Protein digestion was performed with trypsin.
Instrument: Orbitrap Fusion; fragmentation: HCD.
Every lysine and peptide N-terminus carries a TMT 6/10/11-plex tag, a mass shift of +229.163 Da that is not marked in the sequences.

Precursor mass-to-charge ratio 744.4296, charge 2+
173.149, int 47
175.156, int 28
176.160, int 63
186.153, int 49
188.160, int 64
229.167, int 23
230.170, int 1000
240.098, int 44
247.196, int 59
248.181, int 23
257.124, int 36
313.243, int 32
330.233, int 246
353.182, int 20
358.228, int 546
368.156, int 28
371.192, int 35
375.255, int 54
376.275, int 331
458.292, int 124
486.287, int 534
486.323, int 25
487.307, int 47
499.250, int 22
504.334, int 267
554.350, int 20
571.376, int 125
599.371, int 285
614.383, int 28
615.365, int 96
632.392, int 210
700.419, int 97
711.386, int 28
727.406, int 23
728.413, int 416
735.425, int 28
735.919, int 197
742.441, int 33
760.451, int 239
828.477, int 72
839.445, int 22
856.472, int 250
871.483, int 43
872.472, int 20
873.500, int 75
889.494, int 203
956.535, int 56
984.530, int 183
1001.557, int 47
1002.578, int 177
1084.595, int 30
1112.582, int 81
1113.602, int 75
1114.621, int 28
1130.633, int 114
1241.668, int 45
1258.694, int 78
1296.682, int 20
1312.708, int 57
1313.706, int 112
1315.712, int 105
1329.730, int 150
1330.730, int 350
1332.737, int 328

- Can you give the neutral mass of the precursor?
  1486.845 Da, the result of (m/z minus 1.00728) times 2.

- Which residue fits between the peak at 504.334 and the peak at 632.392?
  Measured gap 128.058 versus residue mass 128.059: a match to glutamine (Q).

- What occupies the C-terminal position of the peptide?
  Lysine, written K.

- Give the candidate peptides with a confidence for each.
  QQLEQQQK [99%]

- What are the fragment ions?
  230.170 is cleaved tag | 257.124 is int. QQ | 330.233 is a1 | 353.182 is int. QLE-H2O | 358.228 is b1 | 371.192 is int. QLE | 376.275 is y1 | 458.292 is a2 | 486.287 is b2 | 486.323 is y2-H2O | 487.307 is y2-NH3 | 499.250 is int. QLEQ | 504.334 is y2 | 571.376 is a3 | 599.371 is b3 | 614.383 is y3-H2O | 615.365 is y3-NH3 | 632.392 is y3 | 700.419 is a4 | 711.386 is b4-NH3 | 728.413 is b4 | 735.425 is prec-H2O++ | 735.919 is prec-NH3++ | 742.441 is y4-H2O | 760.451 is y4 | 828.477 is a5 | 839.445 is b5-NH3 | 856.472 is b5 | 871.483 is y5-H2O | 872.472 is y5-NH3 | 889.494 is y5 | 956.535 is a6 | 984.530 is b6 | 1002.578 is y6 | 1084.595 is a7 | 1112.582 is b7 | 1113.602 is y7-NH3 | 1130.633 is y7

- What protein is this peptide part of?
  Bruchpilot, isoform N (brp, A0ACD4DAP6), residues 2068 to 2075.

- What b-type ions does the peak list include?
  b1, b2, b3, b4, b5, b6 and b7.